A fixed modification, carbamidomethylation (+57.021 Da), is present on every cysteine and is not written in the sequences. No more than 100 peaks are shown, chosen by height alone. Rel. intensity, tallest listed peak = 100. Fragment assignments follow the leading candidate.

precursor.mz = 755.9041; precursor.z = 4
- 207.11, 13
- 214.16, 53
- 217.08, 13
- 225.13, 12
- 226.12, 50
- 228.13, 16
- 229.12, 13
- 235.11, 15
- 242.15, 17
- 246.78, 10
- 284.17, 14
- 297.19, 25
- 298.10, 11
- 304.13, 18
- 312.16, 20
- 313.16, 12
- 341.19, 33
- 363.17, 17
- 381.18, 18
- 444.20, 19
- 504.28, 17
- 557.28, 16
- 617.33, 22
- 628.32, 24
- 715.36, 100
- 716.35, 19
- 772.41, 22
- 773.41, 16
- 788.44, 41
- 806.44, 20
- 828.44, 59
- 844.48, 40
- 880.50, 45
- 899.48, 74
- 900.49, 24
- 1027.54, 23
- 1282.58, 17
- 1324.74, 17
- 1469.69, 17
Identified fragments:
207.11  internal-SF-CO
214.16  a2+
217.08  internal-SE
225.13  b2-NH3+
228.13  internal-VQ
235.11  internal-SF
242.15  b2+
284.17  y2+
312.16  b3-NH3+
444.20  y3+
504.28  internal-EFKV
557.28  y4+
628.32  y5+
715.36  y6+
828.44  y7+
899.48  y8+
900.49  y8+ M+1
1027.54  y9+
1324.74  y12+
1469.69  b13+
Proposed peptides:
- QISSFVSEISDEFKVVVVQAISALCHK, fairly high
Modified residues: only the fixed ones
Chemical formula: C135H218N34O42S
Monoisotopic mass: 3019.5689 Da
Share of listed intensity explained: 56%
Cleavages seen: 11 of 26
Protein match: Coatomer subunit gamma-2 (Copg2, Q9QXK3)
Residues the ladder does not order: Q1-I2, S3-F13, K14-V15, H26-K27

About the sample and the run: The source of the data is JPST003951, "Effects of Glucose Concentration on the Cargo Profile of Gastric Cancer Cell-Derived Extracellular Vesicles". Organism of origin: Mus musculus. Digestion protease: trypsin. Which instrument? Q Exactive.